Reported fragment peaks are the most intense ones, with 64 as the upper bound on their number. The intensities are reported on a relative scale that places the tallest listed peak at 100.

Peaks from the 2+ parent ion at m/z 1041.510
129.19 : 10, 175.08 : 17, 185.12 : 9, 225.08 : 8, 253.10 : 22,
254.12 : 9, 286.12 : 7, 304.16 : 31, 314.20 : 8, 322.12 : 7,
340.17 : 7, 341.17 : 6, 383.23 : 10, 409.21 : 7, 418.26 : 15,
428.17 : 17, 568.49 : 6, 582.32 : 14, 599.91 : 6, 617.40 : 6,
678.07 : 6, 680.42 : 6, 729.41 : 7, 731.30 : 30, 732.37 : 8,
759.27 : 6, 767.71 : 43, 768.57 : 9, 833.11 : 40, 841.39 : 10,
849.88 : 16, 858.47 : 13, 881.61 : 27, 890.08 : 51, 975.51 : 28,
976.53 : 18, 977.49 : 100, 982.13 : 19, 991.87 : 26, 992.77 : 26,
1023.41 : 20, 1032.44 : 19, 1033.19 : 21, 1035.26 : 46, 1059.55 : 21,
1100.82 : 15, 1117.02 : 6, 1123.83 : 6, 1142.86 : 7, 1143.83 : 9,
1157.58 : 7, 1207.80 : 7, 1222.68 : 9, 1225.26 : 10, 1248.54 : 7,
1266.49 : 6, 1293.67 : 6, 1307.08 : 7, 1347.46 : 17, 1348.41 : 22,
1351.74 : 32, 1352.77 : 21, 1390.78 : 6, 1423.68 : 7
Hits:
- RIIAQFSKDYEPTDNPST (prob. 99%)
Elemental formula: C91H140N24O32 | Calculated mass: 2081.0065 Da | Protein match: NHS-like protein 2 (Nhsl2, B1AXH1) | Organism: Mus musculus
Assigned peaks: 129.19 -> a1; 253.10 -> b2-NH3; 286.12 -> y3-H2O; 304.16 -> y3; 383.23 -> b3; 418.26 -> y4; 582.32 -> b5; 729.41 -> b6; 731.30 -> y7; 732.37 -> y7 isotope; 833.11 -> b14²⁺; 841.39 -> y15-H2O²⁺; 890.08 -> b15²⁺; 982.13 -> b17²⁺; 1023.41 -> y9; 1032.44 -> precursor-H2O²⁺; 1059.55 -> b9; 1222.68 -> b10; 1248.54 -> y11-H2O; 1266.49 -> y11; 1351.74 -> b11; 1352.77 -> b11 isotope

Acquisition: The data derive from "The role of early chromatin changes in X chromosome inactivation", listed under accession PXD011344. Derived from Mus musculus. The sample: strain: TX1072 female embryonic stem cell line or derived clone; material: embryonic stem cell nuclear extract; extract: anti-FLAG immunoprecipitation, on-bead digest. Digest: trypsin. Acquisition details: instrument Orbitrap Fusion, fragmentation HCD. Fragment m/z values are accurate only to about 0.5.